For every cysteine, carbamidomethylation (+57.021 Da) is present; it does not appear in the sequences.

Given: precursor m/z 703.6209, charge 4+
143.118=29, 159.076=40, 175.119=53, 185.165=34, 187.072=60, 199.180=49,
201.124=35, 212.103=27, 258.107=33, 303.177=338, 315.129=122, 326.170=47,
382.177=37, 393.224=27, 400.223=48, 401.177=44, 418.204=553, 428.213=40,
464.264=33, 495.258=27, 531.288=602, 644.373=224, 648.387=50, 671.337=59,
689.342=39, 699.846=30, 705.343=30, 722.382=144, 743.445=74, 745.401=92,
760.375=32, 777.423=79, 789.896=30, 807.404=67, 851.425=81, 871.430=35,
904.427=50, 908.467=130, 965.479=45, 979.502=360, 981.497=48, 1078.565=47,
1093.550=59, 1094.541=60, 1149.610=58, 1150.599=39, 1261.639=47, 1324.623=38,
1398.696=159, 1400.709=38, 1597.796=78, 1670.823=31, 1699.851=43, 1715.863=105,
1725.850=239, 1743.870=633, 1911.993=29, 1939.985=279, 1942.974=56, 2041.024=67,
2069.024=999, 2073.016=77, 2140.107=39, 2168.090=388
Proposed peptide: YAFLLHGYQPAHPTFPVEVLIN[Deamidated]AGR
Certainty: likely
Alternative assignments: YAFLLHGYQPAHPTFPVEVLINAGR[Deamidated] (unlikely)
These differ only in where the modification sits.
From protein: Laminin subunit alpha-5 (LAMA5, O15230)
Protein positions: 1299-1323
Precursor neutral mass: 2810.454 Da
Identified fragments (best match):
  175.119 y1 +R
  303.177 y3 +AG
  418.204 y4 +N[Deamidated]
  531.288 y5 +I
  644.373 y6 +L
  743.445 y7 +V
  382.177 b3 +YAF
  495.258 b4 +L
  745.401 b6 +LH
  965.479 b8 +GY
  1093.550 b9 +Q
  1261.639 b11 +PA
  1398.696 b12 +H
  699.846 b12++
  1743.870 b15 +PTF
  1939.985 b17 +PV
  2069.024 b18 +E
  2168.090 b19 +V
  401.177 y4-NH3
  1150.599 y21-NH3++
  789.896 b14-H2O++
  1725.850 b15-H2O
  1715.863 a15
  1911.993 a17
  2041.024 a18
  2140.107 a19
  159.076 internal N[Deamidated]A-CO
  187.072 internal N[Deamidated]A
  326.170 internal PVE
  671.337 internal PTFPVE

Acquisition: Source species: Homo sapiens. Observational proteomic study comparing podocyte proteins in laser-microdissected glomeruli from kidney biopsies of adults with minimal change disease and primary focal segmental glomerulosclerosis against membranous nephropathy (proteinuric control) and time-zero kidney transplant biopsies (nonproteinuric control). Each case was processed and analysed separately by label-free LC-MS/MS. Protease for the digest: trypsin. The data come from Q Exactive.